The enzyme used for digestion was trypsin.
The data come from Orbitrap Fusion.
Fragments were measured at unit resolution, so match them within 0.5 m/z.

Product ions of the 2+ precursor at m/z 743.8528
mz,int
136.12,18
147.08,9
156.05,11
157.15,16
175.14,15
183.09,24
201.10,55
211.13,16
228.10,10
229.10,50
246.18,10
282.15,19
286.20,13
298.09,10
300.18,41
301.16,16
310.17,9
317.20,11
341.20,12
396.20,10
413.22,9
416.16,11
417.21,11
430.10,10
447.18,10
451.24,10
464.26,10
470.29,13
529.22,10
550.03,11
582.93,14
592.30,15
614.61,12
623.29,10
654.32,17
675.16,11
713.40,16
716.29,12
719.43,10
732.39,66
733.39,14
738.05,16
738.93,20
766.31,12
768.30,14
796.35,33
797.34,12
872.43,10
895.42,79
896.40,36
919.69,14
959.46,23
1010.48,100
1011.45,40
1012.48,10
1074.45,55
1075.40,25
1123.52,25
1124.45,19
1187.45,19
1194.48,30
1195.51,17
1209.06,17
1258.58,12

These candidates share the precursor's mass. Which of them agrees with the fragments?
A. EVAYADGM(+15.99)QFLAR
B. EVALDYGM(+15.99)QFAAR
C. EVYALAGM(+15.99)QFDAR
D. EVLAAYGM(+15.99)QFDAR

B, that is, EVALDYGM(+15.99)QFAAR. b and y ions matched to peaks: 6 for A, 15 for B, 4 for C and 6 for D.

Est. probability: 99%
Labelled peaks: 895.42: b(8), 1074.45: y(9), 201.10: a(2), 229.10: b(2), 300.18: b(3), 896.40: b(8) isotope, 796.35: y(7), 1075.40: y(9) isotope, 959.46: y(8), 1187.45: y(10), 282.15: b(3)-H2O, 136.12: immonium Y, 157.15: y(1)-H2O, 211.13: b(2)-H2O, 592.30: y(5), 175.14: y(1), 1258.58: y(11), 797.34: y(7) isotope, 317.20: y(3), 447.18: y(4)-NH3, 228.10: y(2)-H2O, 246.18: y(2), 464.26: y(4), 413.22: b(4)